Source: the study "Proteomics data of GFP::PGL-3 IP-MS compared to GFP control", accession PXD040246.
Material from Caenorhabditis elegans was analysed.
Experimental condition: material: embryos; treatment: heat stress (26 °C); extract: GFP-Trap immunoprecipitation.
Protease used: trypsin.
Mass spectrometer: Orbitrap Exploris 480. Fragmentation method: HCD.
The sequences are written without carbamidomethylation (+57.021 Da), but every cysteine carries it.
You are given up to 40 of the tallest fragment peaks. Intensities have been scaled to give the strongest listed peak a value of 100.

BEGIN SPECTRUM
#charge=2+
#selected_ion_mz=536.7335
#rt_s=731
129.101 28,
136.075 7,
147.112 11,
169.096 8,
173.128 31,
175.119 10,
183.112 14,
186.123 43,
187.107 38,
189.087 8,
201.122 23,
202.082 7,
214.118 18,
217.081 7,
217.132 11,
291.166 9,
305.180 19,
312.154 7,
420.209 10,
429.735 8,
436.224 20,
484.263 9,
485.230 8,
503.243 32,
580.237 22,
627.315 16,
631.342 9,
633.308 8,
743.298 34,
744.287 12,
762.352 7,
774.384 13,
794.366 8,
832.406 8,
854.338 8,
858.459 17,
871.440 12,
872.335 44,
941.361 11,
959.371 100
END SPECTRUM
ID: ISEYCDGTK
Match probability: 0.99
Also possible: none found
Explained intensity: 54%; Bond coverage: 7 of 8; Protein: AIP/AIPL N-terminal FKBP-type PPIase domain-containing protein (aipr-1, Q18888); Protein positions: 19-27; Species: Caenorhabditis elegans; Precursor neutral mass: 1071.452 Da; Order not shown by the fragments: G7-T8
Interpreted peaks: 129.101 = y1-H2O+ | 136.075 = imm. Y | 147.112 = y1+ | 173.128 = a2+ | 183.112 = b2-H2O+ | 189.087 = internal-SE-CO | 201.122 = b2+ | 217.081 = internal-SE | 305.180 = y3+ | 312.154 = b3-H2O+ | 420.209 = y4+ | 580.237 = y5+ | 743.298 = y6+ | 854.338 = y7-H2O+ | 872.335 = y7+ | 941.361 = y8-H2O+ | 959.371 = y8+